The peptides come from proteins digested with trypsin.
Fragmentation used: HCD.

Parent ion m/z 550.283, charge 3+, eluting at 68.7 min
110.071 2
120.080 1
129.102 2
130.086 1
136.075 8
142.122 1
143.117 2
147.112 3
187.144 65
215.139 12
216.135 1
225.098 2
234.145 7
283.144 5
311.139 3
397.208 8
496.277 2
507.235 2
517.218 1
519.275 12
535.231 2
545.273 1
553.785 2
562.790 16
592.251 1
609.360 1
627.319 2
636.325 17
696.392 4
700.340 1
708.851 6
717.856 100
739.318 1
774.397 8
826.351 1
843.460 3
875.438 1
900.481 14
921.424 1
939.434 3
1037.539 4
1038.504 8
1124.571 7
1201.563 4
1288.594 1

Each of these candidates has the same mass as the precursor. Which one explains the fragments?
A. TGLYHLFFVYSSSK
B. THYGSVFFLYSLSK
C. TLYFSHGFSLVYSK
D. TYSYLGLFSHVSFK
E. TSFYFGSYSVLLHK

C
Matches among the b and y ions: 3 for A, 4 for B, 16 for C, 2 for D and 2 for E.

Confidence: 99%
Ions assigned: 147.11 (y1), 234.15 (y2), 397.21 (y3), 496.28 (y4), 609.36 (y5), 696.39 (y6), 843.46 (y7), 900.48 (y8), 1037.54 (y9), 519.28 (y9++), 1124.57 (y10), 562.79 (y10++), 636.33 (y11++), 717.86 (y12++), 774.40 (y13++), 215.14 (b2), 129.10 (y1-H2O), 130.09 (y1-NH3), 216.14 (y2-H2O), 553.79 (y10-H2O++), 627.32 (y11-H2O++), 708.85 (y12-H2O++), 187.14 (a2), 225.10 (int SH), 283.14 (int YF-CO), 311.14 (int YF), 535.23 (int YFSH), 110.07 (imm. H), 120.08 (imm. F), 136.08 (imm. Y)